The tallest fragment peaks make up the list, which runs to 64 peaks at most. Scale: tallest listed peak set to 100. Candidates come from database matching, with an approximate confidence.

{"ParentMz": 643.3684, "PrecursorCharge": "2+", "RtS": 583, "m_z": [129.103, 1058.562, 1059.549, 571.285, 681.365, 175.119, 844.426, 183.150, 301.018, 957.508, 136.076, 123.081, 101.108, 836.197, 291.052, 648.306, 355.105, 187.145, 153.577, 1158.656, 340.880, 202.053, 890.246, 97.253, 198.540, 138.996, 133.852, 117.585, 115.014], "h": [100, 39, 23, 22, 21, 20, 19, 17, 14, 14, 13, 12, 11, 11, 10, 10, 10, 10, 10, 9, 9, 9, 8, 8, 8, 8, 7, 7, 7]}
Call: KVTLYYNKTR
Confidence: 0.99
Modifications: none; Monoisotopic mass: 1284.7190 Da; Explained intensity: 29%; Order not fixed by the main ion series: K1-V2, Y6-T9
Matched peaks: 101.108 -> a1; 136.076 -> imm Y; 175.119 -> y1; 681.365 -> y5; 844.426 -> y6; 957.508 -> y7; 1058.562 -> y8

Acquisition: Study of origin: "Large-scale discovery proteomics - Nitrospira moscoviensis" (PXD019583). The sample was obtained from Nitrospira moscoviensis. Sample details: strain: M-1; genome: NZ_CP011801.1; material: cells; medium: NOB mineral salts medium with nitrite; setting: membrane bioreactor, steady state; extract: membrane protein fraction (DDM solubilised). enzyme=trypsin. What were the spectra measured on? Q Exactive.